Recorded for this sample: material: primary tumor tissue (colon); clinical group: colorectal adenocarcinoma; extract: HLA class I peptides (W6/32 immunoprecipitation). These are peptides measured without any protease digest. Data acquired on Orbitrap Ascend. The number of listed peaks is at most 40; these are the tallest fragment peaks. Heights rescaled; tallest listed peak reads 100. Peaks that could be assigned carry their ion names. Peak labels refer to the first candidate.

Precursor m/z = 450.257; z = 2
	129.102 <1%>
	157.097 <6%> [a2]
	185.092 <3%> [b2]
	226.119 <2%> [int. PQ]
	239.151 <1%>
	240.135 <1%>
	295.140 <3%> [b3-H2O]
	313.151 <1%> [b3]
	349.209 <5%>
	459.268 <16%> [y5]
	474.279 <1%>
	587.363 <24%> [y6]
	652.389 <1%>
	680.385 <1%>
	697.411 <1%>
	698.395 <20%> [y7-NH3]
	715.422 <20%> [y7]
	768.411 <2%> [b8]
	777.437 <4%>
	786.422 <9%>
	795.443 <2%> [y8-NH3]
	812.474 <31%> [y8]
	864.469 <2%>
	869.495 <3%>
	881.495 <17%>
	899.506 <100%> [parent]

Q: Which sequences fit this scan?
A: SPQKGRGGL (confidence 0.99)

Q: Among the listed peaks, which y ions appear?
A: y5, y6, y7 and y8.

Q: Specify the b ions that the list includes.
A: b2, b3 and b8.